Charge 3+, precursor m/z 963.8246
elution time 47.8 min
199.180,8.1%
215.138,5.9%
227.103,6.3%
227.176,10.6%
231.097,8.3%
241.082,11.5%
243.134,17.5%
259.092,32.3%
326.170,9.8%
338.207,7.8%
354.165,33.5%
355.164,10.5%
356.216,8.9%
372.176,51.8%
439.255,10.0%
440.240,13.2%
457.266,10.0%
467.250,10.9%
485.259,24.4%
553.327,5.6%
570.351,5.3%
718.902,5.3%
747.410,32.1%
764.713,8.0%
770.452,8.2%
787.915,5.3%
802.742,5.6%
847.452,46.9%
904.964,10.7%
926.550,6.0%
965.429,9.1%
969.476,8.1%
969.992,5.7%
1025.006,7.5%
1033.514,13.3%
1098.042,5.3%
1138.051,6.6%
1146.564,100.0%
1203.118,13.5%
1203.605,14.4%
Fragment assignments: y7 at 770.452; y8 +R at 926.550; y14++ at 718.902; y15++ +G at 747.410; y17++ +AE at 847.452; y18++ +D at 904.964; y20++ +QE at 1033.514; y21++ +E at 1098.042; y22++ +P at 1146.564; b2 +EE at 259.092; b3 +L at 372.176; b4 +L at 485.259; y20-NH3++ at 1025.006; y22-NH3++ at 1138.051; b2-H2O at 241.082; b3-H2O at 354.165; b4-H2O at 467.250; a2 at 231.097; a4 at 457.266; int LL-CO at 199.180; int EL-CO at 215.138; int PE at 227.103; int LL at 227.176; int EL at 243.134; int ELL-H2O at 338.207; int PEQ at 355.164; int ELL at 356.216
Leading candidate: EELLLPEQEDAEGPGGAVERPLSLNAR - 99%
Molecular formula: C123H201N35O45 | Precursor error: +0.1 ppm | Matched intensity: 81% | Bond coverage: 12 of 26 | Source protein: Exosome complex component RRP40 (EXOSC3, Q9NQT5) | Observed mass: 2888.452 Da | Residues the ladder does not order: Q8-E9, A11-E12, P14-E19, P21-R27

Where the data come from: The origin of the sample is Homo sapiens. Fragmentation: HCD.